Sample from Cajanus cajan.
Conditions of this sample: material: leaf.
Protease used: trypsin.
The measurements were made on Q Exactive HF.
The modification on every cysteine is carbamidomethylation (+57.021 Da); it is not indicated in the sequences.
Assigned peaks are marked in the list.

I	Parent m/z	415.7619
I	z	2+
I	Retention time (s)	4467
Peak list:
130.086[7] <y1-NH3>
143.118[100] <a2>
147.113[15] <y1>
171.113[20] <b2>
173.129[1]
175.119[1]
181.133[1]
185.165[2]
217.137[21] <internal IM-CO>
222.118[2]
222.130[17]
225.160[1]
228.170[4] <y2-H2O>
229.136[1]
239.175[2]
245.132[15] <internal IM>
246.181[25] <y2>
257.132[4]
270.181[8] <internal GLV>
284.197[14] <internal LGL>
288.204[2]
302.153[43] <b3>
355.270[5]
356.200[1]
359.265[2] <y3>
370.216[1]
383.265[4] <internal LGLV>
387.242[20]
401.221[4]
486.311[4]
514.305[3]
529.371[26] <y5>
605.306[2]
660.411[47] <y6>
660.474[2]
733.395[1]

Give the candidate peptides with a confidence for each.
GIMLGLVK
Est. probability: 0.98